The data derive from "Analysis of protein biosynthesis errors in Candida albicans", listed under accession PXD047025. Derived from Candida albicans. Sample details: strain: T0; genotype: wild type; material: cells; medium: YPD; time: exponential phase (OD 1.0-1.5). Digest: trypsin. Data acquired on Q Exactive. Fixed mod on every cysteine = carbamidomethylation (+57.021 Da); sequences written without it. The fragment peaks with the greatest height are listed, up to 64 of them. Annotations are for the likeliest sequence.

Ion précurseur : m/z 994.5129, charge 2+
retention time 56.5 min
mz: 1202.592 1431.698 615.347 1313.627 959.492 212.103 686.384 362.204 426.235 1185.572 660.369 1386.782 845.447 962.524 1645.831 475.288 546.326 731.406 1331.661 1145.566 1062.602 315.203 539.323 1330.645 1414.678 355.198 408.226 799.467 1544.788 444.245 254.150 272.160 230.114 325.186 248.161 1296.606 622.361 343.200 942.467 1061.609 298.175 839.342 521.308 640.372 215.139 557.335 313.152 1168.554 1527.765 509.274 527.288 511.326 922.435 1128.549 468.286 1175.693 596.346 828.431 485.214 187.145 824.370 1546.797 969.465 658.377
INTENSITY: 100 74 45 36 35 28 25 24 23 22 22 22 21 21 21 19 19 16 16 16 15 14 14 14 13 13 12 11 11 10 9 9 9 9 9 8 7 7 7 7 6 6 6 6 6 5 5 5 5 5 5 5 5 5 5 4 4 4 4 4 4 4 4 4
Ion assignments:
y_2	248.161
y_3	362.204
y_4	475.288
y_5	546.326
y_6	660.369
y_7	731.406
y_8	845.447
y_9	959.492
y_10	1145.566
y_11	1202.592
y_12	1330.645
y_13	1431.698
y_14	1544.788
y_15	1645.831
b_3	230.114
b_4	343.200
b_5	444.245
b_6	557.335
b_7	658.377
y_9-17	942.467
y_10-17	1128.549
y_11-17	1185.572
y_12-17	1313.627
y_13-17	1414.678
y_14-17	1527.765
b_3-18	212.103
b_4-18	325.186
b_5-18	426.235
b_6-18	539.323
b_7-18	640.372
a_4	315.203
int(LT-28)	187.145
int(LT)	215.139
int(TGL-18)	254.150
int(TGL)	272.160
Candidate: ATGLTLTQGWNNANALNTK - confident
PTMs: none
Elemental formula: C85H138N26O29
Precursor mass error: -0.5 ppm
Intensity explained: 69%
Cleavages seen: 15 of 18
Taxon: Candida albicans
Residues whose order the peaks leave open: A1-G3, T18-K19